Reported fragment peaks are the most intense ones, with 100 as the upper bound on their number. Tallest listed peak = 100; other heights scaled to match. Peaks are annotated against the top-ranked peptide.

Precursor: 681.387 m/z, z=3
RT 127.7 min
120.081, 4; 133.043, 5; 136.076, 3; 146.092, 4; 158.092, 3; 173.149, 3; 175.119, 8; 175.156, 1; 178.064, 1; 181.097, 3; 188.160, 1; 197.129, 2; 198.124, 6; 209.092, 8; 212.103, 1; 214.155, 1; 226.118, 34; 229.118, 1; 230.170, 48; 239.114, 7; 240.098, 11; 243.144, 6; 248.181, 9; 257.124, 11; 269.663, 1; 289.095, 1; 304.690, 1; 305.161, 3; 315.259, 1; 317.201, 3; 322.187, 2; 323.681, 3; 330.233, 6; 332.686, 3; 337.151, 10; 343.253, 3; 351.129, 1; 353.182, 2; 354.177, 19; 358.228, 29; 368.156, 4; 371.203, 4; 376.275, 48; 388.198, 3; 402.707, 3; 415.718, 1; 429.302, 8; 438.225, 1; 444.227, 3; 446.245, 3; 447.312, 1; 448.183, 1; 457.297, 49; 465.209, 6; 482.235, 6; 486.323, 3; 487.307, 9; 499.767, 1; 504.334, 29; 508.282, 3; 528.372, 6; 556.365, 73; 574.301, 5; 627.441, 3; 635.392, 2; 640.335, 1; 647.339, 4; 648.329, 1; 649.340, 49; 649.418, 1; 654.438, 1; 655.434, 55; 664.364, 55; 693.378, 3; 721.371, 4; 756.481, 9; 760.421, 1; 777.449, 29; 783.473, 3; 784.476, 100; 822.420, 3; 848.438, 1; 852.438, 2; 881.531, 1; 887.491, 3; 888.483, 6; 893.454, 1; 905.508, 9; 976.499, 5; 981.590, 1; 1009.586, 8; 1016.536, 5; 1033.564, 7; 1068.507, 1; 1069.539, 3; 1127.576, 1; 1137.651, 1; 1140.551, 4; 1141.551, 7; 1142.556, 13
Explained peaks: {"y(1) +K(tmt)": 376.275, "y(2) +Q": 504.334, "y(3) +C(cam)": 664.364, "y(3) 2+": 332.686, "y(4) +L": 777.449, "y(5) +Q": 905.508, "y(6) +Q": 1033.564, "b(1) +(tmt)-Q": 358.228, "b(2) +V": 457.297, "b(3) +V": 556.365, "b(4) +V": 655.434, "b(5) +E": 784.476, "b(6) +P": 881.531, "b(7) +Q": 1009.586, "b(8) +Q": 1137.651, "y(2)-H2O": 486.323, "y(2)-NH3": 487.307, "y(3)-NH3": 647.339, "y(4)-NH3": 760.421, "y(5)-NH3": 888.483, "y(6)-NH3": 1016.536, "a(1)": 330.233, "a(2)": 429.302, "a(3)": 528.372, "a(4)": 627.441, "a(5)": 756.481, "a(7)": 981.590, "int PQ-CO": 198.124, "int PQ": 226.118, "int VE": 229.118, "int QQ": 257.124, "int C(cam)Q": 289.095, "int PQQ": 354.177, "int PQQQ": 482.235, "immonium C(cam)": 133.043, "whole tag": 230.170}
Ranked matches:
1. (tmt)-QVVVEPQQQLC(cam)QK(tmt): very strong
Mods: a TMT 6/10/11-plex tag on the N-terminus, carbamidomethylation on C11 and a TMT 6/10/11-plex tag on K13
Calculated mass: 2041.1396 Da
Explained intensity: 73%
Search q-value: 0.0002
Protein's organism: Homo sapiens

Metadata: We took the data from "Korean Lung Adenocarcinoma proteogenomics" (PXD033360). Sample origin: Homo sapiens. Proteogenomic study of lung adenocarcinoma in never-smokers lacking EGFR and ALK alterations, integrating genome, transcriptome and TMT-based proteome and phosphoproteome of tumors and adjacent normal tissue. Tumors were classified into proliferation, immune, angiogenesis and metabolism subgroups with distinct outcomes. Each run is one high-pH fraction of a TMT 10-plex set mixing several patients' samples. Sample details: material: lung tissue; clinical group: never-smoker lung adenocarcinoma without EGFR or ALK alteration; extract: tryptic peptides, high-pH reversed-phase fraction, global proteome; fraction: 17. Digestion protease: trypsin. Fragmentation by HCD; spectra measured on Q Exactive.